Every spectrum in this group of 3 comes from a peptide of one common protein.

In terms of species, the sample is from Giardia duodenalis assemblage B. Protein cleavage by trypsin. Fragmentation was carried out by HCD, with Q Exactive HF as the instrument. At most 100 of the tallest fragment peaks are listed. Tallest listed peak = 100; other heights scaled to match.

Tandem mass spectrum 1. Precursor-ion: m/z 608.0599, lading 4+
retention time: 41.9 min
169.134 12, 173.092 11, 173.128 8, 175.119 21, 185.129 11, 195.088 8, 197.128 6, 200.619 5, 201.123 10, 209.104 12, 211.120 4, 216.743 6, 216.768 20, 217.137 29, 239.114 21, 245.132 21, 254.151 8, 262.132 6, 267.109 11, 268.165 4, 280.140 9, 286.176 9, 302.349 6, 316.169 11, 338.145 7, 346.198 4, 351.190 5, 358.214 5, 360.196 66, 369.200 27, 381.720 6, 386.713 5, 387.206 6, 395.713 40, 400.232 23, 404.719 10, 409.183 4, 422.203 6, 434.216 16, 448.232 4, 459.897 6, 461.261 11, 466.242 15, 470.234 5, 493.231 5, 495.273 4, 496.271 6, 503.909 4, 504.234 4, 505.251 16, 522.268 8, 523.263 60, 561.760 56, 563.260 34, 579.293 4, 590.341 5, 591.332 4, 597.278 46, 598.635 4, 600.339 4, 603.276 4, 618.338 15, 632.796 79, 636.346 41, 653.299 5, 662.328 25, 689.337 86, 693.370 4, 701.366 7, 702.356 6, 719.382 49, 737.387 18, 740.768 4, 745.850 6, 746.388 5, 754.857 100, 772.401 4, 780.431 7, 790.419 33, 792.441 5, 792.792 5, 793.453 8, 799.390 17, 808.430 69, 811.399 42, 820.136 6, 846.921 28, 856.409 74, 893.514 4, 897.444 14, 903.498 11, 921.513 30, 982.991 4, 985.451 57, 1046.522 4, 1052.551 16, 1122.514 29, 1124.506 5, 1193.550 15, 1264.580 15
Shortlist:
#1 HTVGAGLTALMLAAHEGHVEC[Carbamidomethyl]VR | 99%
Assigned peaks: y_13²⁺ 754.857, y_12²⁺ 689.337, y_11²⁺ 632.796, y_7 856.409, b_9 808.430, b_8-H2O²⁺ 360.196, b_6 523.263, y_8 985.451, y_9²⁺ 561.760, b_8-H2O 719.382, y_10²⁺ 597.278, y_14²⁺ 811.399, b_7 636.346, b_9-H2O²⁺ 395.713, y_4 563.260, b_9-H2O 790.419, b_10 921.513, y_9 1122.514, LM-CO internal 217.137, y_15²⁺ 846.921, b_8²⁺ 369.200, y_5 662.328, LM internal 245.132, y_1 175.119, b_2 239.114, b_8 737.387, y_6 799.390, b_11 1052.551, y_3 434.216, b_6-H2O 505.251, b_5 466.242, y_10 1193.550, b_7-H2O 618.338, y_11 1264.580, y_16²⁺ 897.444, AH internal 209.104, TA internal 173.092, HE internal 267.109, ALM internal 316.169, AL internal 185.129, b_10²⁺ 461.261, b_10-H2O 903.498, TV internal 201.123, b_9²⁺ 404.719, LTA internal 286.176, AAH internal 280.140, TV-CO internal 173.128, GH internal 195.088, a_9 780.431, AHE internal 338.145, MLAA internal 387.206, y_13-H2O²⁺ 745.850, y_11³⁺ 422.203, y_12³⁺ 459.897, b_6²⁺ 262.132, y_8²⁺ 493.231, LML internal 358.214, y_20²⁺ 1046.522, a_10 893.514, a_2 211.120, AAHE internal 409.183, y_16³⁺ 598.635, LTA-H2O internal 268.165, b_5-H2O 448.232

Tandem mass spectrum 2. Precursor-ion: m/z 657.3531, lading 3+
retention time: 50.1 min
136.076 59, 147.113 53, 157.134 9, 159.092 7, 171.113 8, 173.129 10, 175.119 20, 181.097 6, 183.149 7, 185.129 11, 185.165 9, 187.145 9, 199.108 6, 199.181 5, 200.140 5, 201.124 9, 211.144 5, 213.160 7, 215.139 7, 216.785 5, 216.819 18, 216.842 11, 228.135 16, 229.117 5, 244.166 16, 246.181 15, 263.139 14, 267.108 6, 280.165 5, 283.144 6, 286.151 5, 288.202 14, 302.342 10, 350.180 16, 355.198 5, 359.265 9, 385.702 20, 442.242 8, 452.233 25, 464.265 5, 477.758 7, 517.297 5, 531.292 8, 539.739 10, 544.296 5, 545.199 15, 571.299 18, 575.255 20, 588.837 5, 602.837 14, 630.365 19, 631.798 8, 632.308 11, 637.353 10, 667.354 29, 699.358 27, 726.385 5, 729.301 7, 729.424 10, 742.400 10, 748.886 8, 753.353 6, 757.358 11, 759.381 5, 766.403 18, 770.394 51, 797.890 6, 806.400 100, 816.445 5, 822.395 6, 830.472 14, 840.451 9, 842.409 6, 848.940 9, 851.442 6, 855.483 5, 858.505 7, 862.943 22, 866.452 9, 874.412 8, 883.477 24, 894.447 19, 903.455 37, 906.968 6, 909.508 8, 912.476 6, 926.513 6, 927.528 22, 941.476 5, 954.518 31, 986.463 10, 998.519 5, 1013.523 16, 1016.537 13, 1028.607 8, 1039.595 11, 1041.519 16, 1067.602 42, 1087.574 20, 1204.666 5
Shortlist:
#1 RDWLQAIALHEYDLVK | 99%
Assigned peaks: b_13²⁺ 806.400, imm Y 136.076, y_1 147.113, b_6 770.394, b_9 1067.602, y_7 903.455, b_8 954.518, b_11²⁺ 667.354, b_5 699.358, y_7²⁺ 452.233, b_7 883.477, b_14²⁺ 862.943, b_6²⁺ 385.702, y_9 1087.574, b_4 571.299, y_6 766.403, b_5²⁺ 350.180, HEYD internal 545.199, y_2 246.181, b_10²⁺ 602.837, y_8 1016.537, AI internal 185.129, y_5 637.353, a_6 742.400, b_7-NH3 866.452, y_3 359.265, DL-CO internal 201.124, LV-CO internal 185.165, AI-CO internal 157.134, b_7²⁺ 442.242, b_12²⁺ 748.886, imm W 159.092, b_8²⁺ 477.758, LV internal 213.160, b_15²⁺ 912.476, HE internal 267.108, b_13-NH3²⁺ 797.890, a_7 855.483, y_8-H2O 998.519, b_4²⁺ 286.151, y_9²⁺ 544.296, b_10 1204.666, DL internal 229.117

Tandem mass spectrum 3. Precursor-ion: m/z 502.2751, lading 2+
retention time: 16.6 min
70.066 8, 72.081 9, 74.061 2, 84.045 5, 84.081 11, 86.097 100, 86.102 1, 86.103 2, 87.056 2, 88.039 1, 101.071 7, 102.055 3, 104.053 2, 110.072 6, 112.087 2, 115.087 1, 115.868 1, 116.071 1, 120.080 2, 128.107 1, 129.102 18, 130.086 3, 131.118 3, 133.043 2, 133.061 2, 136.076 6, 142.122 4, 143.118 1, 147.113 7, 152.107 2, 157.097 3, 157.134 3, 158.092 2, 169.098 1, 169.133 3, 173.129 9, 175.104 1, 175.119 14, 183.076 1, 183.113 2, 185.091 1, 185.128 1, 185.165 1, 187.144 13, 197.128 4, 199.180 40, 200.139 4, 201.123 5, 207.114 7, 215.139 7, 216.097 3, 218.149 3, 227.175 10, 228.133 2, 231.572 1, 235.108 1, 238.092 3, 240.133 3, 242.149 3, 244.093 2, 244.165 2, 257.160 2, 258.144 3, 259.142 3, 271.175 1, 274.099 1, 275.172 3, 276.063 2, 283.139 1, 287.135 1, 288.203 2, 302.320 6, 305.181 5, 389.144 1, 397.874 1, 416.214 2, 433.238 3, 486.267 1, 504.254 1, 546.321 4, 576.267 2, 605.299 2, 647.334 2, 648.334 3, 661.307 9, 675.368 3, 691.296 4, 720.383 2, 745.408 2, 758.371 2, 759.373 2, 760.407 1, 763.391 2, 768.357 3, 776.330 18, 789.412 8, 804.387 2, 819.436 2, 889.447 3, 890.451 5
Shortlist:
#1 LTNELQSAK | 99%
Assigned peaks: imm L/I 86.097, y_1-H2O 129.102, a_2 187.144, imm K-NH3 84.081, y_7 789.412, y_1 147.113, b_2 215.139, imm Q 101.071, y_2-NH3 201.123, y_8 890.451, imm E-H2O 84.045, y_3 305.181, b_2-H2O 197.128, y_5 546.321, y_2-H2O 200.139, y_1-NH3 130.086, y_6 675.368, y_2 218.149, y_4 433.238, imm E 102.055, imm T 74.061, imm N 87.056, y_4-NH3 416.214, QSA internal 287.135

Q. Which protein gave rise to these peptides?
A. Protein 21.1 (QR46_3040, A0A132NS83).

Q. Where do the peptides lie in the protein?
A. RDWLQAIALHEYDLVK (48-63), LTNELQSAK (461-469), HTVGAGLTALMLAAHEGHVECVR (664-686).

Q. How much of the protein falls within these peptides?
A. covered=48; length=721 residues; coverage=7%